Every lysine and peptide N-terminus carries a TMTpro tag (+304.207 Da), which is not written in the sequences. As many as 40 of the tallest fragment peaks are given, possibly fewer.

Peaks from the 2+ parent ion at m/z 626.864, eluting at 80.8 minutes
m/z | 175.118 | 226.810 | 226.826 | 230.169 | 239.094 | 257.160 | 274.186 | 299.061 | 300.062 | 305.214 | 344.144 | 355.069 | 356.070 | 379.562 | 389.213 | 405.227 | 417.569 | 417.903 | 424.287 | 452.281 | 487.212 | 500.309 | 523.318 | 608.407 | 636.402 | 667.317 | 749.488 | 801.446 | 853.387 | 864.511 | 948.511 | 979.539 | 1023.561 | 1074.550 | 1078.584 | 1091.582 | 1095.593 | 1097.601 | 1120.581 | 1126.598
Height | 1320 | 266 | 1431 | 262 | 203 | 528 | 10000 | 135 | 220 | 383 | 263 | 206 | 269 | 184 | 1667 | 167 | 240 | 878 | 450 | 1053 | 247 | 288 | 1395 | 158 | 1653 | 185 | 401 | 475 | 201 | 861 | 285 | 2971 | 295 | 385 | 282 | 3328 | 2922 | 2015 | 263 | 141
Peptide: FALLDDVR, probability 99%
Modifications: only the fixed ones
Elemental formula: C51[13C]7H94N12[15N]2O16
Matched intensity: 61%
Cleavages seen: 7 of 7
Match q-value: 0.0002
Peaks accounted for:
175.118 y1
274.186 y2
389.213 y3
801.446 y7
452.281 b1
523.318 b2
636.402 b3
749.488 b4
864.511 b5
979.539 b6
257.160 y2-NH3
487.212 y4-NH3
424.287 a1
608.407 a3
344.144 int(LDD)
305.214 tag ion

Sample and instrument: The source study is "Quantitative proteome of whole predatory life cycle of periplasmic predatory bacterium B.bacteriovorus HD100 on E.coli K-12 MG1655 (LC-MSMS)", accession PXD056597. The specimen is from Bdellovibrio bacteriovorus HD100. Recorded for this sample: strain: HD100 and K-12 MG1655; material: cell pellet; genotype: wild type; medium: Ca/HEPES buffer. Digestion of the proteins employed trypsin. Measured on Orbitrap Fusion Lumos.